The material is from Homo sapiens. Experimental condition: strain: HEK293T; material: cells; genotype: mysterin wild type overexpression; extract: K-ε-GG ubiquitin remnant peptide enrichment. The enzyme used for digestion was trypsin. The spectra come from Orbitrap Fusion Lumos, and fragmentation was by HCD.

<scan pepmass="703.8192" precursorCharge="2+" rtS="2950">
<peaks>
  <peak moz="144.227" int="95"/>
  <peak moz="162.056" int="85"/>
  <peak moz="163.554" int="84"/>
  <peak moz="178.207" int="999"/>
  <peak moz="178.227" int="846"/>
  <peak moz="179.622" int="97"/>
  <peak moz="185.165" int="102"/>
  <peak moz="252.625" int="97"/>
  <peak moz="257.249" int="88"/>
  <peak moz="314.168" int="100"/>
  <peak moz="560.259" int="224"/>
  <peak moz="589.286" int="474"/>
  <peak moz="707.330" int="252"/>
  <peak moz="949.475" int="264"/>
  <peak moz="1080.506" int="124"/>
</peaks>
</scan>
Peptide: DNPMK[+114.0429]FPC[+57.0215]QR, probability 0.99
Modified residues: a diglycine remnant of ubiquitin on K5 and carbamidomethylation on C8; Molecular formula: C58H91N19O18S2; Share of listed intensity explained: 34%; Cleavages seen: 5 of 9; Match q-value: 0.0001; Protein match: Complement C3 (C3, Q2UVX4); Precursor neutral mass: 1405.624 Da; Stretches of unproven order: D1-N2, P7-R10
Matched peaks: 560.259 is y4 | 589.286 is y8^2 | 707.330 is y5 | 949.475 is y6 | 1080.506 is y7